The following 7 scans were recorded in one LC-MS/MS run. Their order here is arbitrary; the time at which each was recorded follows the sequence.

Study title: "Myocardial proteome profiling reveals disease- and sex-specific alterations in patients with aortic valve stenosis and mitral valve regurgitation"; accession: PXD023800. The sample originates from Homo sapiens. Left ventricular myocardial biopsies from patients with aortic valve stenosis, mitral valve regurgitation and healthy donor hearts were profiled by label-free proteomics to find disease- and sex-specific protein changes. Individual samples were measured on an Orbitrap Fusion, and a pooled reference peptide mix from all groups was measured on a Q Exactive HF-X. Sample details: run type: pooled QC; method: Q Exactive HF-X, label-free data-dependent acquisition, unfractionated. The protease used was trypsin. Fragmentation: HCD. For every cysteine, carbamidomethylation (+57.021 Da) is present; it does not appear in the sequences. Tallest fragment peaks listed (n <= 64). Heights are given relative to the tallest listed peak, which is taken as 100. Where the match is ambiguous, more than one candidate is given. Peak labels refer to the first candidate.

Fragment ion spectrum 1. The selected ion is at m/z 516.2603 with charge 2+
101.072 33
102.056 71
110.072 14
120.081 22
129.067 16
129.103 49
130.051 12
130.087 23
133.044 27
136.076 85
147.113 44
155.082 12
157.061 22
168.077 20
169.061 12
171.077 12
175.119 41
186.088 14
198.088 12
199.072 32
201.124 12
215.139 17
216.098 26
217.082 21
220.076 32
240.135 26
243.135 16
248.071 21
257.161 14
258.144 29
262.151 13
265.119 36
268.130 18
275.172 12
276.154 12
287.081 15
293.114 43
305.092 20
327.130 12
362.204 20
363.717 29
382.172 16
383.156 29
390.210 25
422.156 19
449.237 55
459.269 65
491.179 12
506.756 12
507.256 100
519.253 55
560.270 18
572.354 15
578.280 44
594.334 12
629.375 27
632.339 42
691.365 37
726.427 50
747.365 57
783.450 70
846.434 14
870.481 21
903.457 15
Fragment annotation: 175.12 -> y1+ +R, 262.15 -> y2+ +S, 390.21 -> y3+ +Q, 519.25 -> y4+ +E, 632.34 -> y5+ +L, 747.37 -> y6+ +D, 846.43 -> y7+ +V, 903.46 -> y8+ +G, 186.09 -> b2+ +QG, 168.08 -> b2-H2O+, 169.06 -> b2-NH3+, 268.13 -> b3-NH3+, 382.17 -> b4-H2O+, 383.16 -> b4-NH3+, 101.07 -> a1+, 257.16 -> a3+, 507.26 -> p-H2O++, 102.06 -> E immonium
Plausible peptides:
  QGVDLEQSR - 99%
Probably co-isolated: CSGPGLGAGVR [z=2] - 248.07 -> b2+, 305.09 -> b3+, 459.27 -> y5+, 572.35 -> y6+, 629.38 -> y7+, 726.43 -> y8+, 783.45 -> y9+, 870.48 -> y10+
Elution time: 37.8 minutes

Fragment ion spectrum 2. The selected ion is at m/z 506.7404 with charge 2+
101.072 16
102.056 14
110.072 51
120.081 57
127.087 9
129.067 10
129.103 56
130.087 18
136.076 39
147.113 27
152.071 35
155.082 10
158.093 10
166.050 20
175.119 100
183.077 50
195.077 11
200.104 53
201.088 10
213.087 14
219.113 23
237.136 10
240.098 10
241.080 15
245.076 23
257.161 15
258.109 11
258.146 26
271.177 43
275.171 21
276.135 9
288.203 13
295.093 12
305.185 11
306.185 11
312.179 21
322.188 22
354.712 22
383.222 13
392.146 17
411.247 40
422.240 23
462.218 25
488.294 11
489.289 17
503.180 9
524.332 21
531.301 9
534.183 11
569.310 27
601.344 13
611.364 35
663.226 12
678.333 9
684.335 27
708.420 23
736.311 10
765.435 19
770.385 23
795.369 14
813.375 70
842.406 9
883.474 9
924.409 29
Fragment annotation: 147.11 -> y1+ +K, 275.17 -> y2+ +Q, 422.24 -> y3+ +F, 569.31 -> y4+ +F, 684.34 -> y5+ +D, 813.38 -> y6+ +E, 200.10 -> b2+ +AQ, 129.10 -> y1-H2O+, 130.09 -> y1-NH3+, 257.16 -> y2-H2O+, 258.15 -> y2-NH3+, 795.37 -> y6-H2O+, 924.41 -> y7-NH3+, 462.22 -> y7-H2O++, 183.08 -> b2-NH3+, 392.15 -> internal-EDF, 101.07 -> Q immonium, 102.06 -> E immonium, 120.08 -> F immonium
Plausible peptides:
  AQEDFFQK - 99%
Probably co-isolated: QEYDESGPSIVHR [z=3] - 175.12 -> y1+, 258.11 -> b2+, 312.18 -> y2+, 411.25 -> y3+, 524.33 -> y4+, 611.36 -> y5+, 708.42 -> y6+, 765.44 -> y7+
Elution time: 65.2 minutes

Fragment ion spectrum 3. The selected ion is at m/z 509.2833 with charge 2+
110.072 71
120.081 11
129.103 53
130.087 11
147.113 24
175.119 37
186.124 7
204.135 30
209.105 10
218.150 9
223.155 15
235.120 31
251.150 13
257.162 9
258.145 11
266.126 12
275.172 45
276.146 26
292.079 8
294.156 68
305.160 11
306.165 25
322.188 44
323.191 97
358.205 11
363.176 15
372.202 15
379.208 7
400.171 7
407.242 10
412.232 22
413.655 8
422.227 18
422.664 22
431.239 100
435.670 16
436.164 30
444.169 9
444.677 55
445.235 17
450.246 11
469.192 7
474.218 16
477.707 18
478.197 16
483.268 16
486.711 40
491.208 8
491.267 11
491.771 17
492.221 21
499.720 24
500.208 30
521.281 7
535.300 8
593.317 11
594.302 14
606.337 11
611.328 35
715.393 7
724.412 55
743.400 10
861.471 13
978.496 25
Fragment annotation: 147.11 -> y1+ +K, 204.14 -> y2+ +G, 275.17 -> y3+ +A, 412.23 -> y4+ +H, 483.27 -> y5+ +A, 611.33 -> y6+ +Q, 306.17 -> y6++, 724.41 -> y7+ +I, 861.47 -> y8+ +H, 431.24 -> y8++, 294.16 -> b3+ +GVH, 407.24 -> b4+ +I, 535.30 -> b5+ +Q, 606.34 -> b6+ +A, 743.40 -> b7+ +H, 372.20 -> b7++, 130.09 -> y1-NH3+, 186.12 -> y2-H2O+, 257.16 -> y3-H2O+, 258.15 -> y3-NH3+, 594.30 -> y6-NH3+, 276.15 -> b3-H2O+, 129.10 -> a2+, 209.11 -> internal-AH, 223.16 -> internal-HI-CO, 251.15 -> internal-HI, 266.13 -> internal-HAG, 379.21 -> internal-HIQ, 450.25 -> internal-HIQA, 110.07 -> H immonium
Plausible peptides:
  GVHIQAHAGK - 99%
Elution time: 4.0 minutes

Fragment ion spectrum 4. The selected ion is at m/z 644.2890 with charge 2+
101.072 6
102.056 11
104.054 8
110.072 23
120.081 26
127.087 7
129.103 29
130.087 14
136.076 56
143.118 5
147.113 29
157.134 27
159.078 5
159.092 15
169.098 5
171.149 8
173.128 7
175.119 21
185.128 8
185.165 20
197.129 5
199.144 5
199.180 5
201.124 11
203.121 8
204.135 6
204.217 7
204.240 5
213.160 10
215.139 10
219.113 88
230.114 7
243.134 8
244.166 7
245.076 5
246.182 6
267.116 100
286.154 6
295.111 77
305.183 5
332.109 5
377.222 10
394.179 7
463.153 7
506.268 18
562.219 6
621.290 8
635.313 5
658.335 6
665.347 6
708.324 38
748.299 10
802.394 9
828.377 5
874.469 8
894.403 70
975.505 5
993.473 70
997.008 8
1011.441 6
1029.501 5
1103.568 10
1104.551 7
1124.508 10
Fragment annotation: 147.11 -> y1+ +K, 246.18 -> y2+ +V, 377.22 -> y3+ +M, 506.27 -> y4+ +E, 621.29 -> y5+ +D, 708.32 -> y6+ +S, 894.40 -> y7+ +W, 993.47 -> y8+ +V, 1124.51 -> y9+ +M, 295.11 -> b2+ +YM, 394.18 -> b3+ +V, 129.10 -> y1-H2O+, 130.09 -> y1-NH3+, 267.12 -> a2+, 245.08 -> internal-DE, 286.15 -> internal-VW, 332.11 -> internal-SDE, 463.15 -> internal-SDEM, 102.06 -> E immonium, 104.05 -> M immonium, 136.08 -> Y immonium, 159.09 -> W immonium
Plausible peptides:
  YMVWSDEMVK - 99%
Elution time: 134.5 minutes

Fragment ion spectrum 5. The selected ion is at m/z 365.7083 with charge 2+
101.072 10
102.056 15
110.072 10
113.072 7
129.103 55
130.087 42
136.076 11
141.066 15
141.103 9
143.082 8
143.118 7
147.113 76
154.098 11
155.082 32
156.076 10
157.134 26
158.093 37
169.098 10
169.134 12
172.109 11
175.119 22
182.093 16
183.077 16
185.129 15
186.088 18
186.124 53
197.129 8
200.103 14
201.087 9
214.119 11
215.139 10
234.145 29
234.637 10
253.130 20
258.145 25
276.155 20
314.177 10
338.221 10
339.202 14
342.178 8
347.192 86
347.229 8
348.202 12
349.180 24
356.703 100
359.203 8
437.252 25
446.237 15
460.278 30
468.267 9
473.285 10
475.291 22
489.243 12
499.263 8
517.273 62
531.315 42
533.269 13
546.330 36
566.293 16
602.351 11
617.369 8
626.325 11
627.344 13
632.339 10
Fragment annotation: 147.11 -> y1+ +K, 276.16 -> y2+ +E, 347.19 -> y3+ +A, 460.28 -> y4+ +I, 531.32 -> y5+ +A, 602.35 -> y6+ +A, 200.10 -> b2+ +QA, 129.10 -> y1-H2O+, 130.09 -> y1-NH3+, 258.15 -> y2-H2O+, 182.09 -> b2-H2O+, 183.08 -> b2-NH3+, 253.13 -> b3-H2O+, 437.25 -> b5-H2O+, 566.29 -> b6-H2O+, 101.07 -> a1+, 172.11 -> a2+, 356.70 -> p-H2O++, 143.08 -> internal-AA, 157.13 -> internal-AI-CO, 185.13 -> internal-AI, 201.09 -> internal-AE, 102.06 -> E immonium
Plausible peptides:
  QAAIAEK - 99%
Elution time: 7.3 minutes

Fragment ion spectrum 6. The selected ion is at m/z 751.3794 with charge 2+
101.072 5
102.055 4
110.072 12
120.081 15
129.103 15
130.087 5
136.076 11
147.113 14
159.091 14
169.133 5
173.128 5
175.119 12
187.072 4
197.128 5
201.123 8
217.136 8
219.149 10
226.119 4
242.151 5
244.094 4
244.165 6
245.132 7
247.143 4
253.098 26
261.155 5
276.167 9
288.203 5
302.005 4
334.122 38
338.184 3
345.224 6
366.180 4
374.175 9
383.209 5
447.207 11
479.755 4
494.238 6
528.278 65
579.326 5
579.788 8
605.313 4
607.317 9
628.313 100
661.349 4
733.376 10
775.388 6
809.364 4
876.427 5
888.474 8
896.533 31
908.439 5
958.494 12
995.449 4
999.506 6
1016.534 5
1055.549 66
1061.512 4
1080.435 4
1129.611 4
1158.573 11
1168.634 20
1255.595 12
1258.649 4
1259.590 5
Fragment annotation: 175.12 -> y1+ +R, 276.17 -> y2+ +T, 958.49 -> y9+, 479.76 -> y9++, 1055.55 -> y10+ +P, 528.28 -> y10++, 1168.63 -> y11+ +L, 334.12 -> b2+ +WM[+15.9949], 447.21 -> b3+ +L, 383.21 -> b3-CH4SO+, 809.36 -> b7-NH3+, 242.15 -> internal-GAI, 101.07 -> Q immonium, 102.06 -> E immonium, 159.09 -> W immonium
Plausible peptides:
  WM[+15.9949]LPPQGAISETR - 98%
Elution time: 124.5 minutes

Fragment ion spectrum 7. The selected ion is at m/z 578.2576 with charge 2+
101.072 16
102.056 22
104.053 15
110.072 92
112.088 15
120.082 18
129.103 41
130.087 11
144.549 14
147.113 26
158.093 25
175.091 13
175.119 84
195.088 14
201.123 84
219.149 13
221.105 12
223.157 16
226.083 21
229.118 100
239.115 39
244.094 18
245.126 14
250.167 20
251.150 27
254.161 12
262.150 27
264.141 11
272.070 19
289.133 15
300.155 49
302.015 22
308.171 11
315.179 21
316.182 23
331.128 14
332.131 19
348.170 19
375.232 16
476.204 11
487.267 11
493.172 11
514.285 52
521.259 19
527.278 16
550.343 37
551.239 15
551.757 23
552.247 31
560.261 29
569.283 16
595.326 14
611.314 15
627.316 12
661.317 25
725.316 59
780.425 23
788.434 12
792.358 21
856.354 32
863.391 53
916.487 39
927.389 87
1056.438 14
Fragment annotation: 147.11 -> y1+ +K, 521.26 -> y5+, 725.32 -> y7+ +GM[+15.9949], 856.35 -> y8+ +M, 927.39 -> y9+ +A, 1056.44 -> y10+ +E, 229.12 -> b2+ +VE, 300.16 -> b3+ +A, 129.10 -> y1-H2O+, 130.09 -> y1-NH3+, 661.32 -> y7-CH4SO+, 792.36 -> y8-CH4SO+, 863.39 -> y9-CH4SO+, 201.12 -> a2+, 102.06 -> E immonium, 104.05 -> M immonium
Plausible peptides:
  VEAMGM[+15.9949]SSEAK - 99%
Elution time: 18.4 minutes